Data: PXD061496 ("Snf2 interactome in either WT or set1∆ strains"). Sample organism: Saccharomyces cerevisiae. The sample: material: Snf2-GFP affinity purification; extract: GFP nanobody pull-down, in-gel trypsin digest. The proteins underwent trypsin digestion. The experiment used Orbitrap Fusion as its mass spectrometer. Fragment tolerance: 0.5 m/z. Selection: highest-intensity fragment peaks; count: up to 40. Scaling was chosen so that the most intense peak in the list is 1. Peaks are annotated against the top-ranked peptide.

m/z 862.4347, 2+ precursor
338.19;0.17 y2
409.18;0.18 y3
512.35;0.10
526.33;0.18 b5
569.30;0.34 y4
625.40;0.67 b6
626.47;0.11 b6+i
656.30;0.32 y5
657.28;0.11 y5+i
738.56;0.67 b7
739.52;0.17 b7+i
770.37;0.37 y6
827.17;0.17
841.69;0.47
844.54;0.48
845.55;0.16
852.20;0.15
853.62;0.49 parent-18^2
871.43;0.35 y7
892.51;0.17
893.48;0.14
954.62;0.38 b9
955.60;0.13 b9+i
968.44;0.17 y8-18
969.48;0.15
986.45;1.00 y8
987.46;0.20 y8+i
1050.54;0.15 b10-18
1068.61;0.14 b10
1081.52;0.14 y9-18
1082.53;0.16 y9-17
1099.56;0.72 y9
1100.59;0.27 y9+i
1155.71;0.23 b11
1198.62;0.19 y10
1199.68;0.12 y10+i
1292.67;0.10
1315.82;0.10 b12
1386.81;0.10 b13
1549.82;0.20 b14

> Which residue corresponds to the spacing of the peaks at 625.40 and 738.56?
A gap of 113.16 fits leucine or isoleucine (L/I), residue mass 113.08.

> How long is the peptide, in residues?
It has 15 residues.

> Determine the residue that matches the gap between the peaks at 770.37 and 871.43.
A gap of 101.06 fits threonine (T), residue mass 101.05.

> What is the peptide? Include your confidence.
GIIELVLDTNSC[+57.0215]AYR
Confidence: 99%
Lower-ranked matches: -

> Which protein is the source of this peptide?
Transcription factor PDR1 (PDR1, P12383), residues 851 to 865.

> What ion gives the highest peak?
m/z 986.45 is due to y8, that is, the last 8 residues (DTNSCAYR), charge 1+.

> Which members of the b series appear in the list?
b5, b6, b7, b9, b10, b11, b12, b13 and b14.